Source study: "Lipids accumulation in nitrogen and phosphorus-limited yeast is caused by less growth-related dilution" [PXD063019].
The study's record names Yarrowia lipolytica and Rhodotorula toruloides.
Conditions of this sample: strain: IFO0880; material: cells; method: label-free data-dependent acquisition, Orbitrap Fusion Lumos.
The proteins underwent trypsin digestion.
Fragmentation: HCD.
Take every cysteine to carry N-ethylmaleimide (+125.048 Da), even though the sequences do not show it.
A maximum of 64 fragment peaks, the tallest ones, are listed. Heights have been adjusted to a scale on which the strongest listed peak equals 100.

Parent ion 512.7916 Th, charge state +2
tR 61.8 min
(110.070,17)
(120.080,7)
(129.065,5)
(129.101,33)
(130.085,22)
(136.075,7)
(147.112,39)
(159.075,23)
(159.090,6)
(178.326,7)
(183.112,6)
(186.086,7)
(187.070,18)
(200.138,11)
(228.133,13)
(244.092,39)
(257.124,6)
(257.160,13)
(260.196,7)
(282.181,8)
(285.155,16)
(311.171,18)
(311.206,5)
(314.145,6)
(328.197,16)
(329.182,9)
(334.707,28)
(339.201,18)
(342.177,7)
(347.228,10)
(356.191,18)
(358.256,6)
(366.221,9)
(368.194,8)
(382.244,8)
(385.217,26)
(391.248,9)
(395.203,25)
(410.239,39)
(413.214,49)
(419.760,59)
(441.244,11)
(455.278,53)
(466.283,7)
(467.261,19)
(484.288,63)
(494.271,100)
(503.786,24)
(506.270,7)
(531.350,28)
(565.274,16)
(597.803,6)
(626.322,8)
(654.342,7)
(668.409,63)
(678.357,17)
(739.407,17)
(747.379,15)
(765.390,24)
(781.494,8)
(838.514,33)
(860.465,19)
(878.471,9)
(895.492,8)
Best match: DAGLHALSIK
How sure: 99%
Modified residues: none
Monoisotopic mass: 1023.5713 Da
Mass error: -2.6 ppm
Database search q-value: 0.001
Taxon: Rhodotorula toruloides
Measured neutral mass: 1023.569 Da
Peptide ends: one end was not made by the enzyme
Order taken from the database: none
Assigned peaks: y6 (668.409), y8^2 (419.760), y9^2 (455.278), y1 (147.112), b3 (244.092), y8 (838.514), y1-H2O (129.101), y5 (531.350), y6^2 (334.707), b8 (765.390), p-H2O^2 (503.786), a2 (159.075), y1-NH3 (130.085), b9-H2O (860.465), b2 (187.070), imm H (110.070), b7 (678.357), b6 (565.274), b8-H2O (747.379), y3 (347.228), y7^2 (391.248), b9 (878.471), y7-H2O^2 (382.244), y7 (781.494), y2 (260.196), int(AG) (129.065)